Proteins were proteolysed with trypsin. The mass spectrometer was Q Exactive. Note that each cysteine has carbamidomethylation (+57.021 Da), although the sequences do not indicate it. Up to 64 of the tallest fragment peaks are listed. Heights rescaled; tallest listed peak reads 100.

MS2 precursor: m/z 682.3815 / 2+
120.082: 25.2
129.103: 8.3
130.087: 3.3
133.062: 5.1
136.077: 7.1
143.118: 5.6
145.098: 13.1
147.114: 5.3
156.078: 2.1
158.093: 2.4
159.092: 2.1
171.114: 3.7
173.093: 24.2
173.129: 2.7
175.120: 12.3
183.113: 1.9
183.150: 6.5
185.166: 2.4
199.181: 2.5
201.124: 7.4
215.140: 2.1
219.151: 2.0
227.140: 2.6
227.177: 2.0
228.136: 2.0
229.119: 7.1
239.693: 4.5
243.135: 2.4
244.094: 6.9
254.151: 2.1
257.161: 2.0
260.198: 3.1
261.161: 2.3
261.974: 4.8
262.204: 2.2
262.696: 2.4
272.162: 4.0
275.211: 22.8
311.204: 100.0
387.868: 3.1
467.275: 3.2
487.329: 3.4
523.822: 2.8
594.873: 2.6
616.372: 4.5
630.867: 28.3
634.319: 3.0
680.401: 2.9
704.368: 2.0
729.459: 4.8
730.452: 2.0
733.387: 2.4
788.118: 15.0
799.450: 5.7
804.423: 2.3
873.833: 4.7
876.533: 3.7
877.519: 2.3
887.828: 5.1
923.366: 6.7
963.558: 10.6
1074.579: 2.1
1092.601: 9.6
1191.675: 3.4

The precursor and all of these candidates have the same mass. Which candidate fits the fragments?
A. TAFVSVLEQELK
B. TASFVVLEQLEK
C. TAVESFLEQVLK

Option C.

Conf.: 0.99
Fragment ions: Imm-F 120.082; y1-H2O 129.103; y1-NH3 130.087; a2 145.098; y1 147.114; b2 173.093; b3-H2O 254.151; y2 260.198; b3 272.162; y4 487.329; y5 616.372; y6 729.459; y7 876.533; y8 963.558; y9-H2O 1074.579; y9 1092.601; y10 1191.675